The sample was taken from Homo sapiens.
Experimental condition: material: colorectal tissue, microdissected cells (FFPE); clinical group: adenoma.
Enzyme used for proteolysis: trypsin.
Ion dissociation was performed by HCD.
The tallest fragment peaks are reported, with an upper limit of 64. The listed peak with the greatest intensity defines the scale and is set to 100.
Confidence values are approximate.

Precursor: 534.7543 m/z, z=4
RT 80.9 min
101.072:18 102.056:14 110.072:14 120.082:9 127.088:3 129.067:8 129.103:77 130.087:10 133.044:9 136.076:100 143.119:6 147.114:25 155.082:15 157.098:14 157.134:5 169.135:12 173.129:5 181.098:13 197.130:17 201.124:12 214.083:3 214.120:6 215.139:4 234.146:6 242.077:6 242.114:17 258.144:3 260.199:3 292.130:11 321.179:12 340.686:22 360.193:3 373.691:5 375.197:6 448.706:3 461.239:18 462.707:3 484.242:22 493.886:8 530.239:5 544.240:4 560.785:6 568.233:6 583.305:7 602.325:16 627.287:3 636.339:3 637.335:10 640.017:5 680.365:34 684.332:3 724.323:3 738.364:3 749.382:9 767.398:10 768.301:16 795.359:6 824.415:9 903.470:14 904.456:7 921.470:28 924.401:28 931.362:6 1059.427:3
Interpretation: GVC(+57.02)VHGNAEYQPGSPVYSSK
Probability: 99%
Not ruled out: none close
Formula: C92H138N26O31S; Explained intensity: 76%; Bonds covered: 14 of 19; Protein: Mucin-2 (MUC2, Q02817); Protein positions: 5034-5053; Organism: Homo sapiens; Measured neutral mass: 2134.988 Da; Stretches of unproven order: G1-V2, C3-N7
Assignments: 136.08 [immonium Y], 129.10 [a2], 680.37 [y6], 921.47 [y9], 924.40 [b9], 147.11 [y1], 484.24 [y4], 340.69 [y6^2], 101.07 [immonium Q], 461.24 [y9^2], 197.13 [int(PV)], 242.11 [int(PGS)], 155.08 [int(PG)], 110.07 [immonium H], 102.06 [immonium E], 903.47 [y9-H2O], 157.10 [b2], 321.18 [y3], 169.14 [int(PV-CO)], 292.13 [int(YQ)], 767.40 [y7], 130.09 [y1-NH3], 749.38 [y7-H2O], 824.42 [y8], 133.04 [immonium C(cam)], 583.31 [y5], 375.20 [y7-H2O^2], 234.15 [y2], 795.36 [b8], 544.24 [b10^2], 360.19 [int(PVY)], 724.32 [b7], 462.71 [b9^2], 127.09 [int(PG-CO)]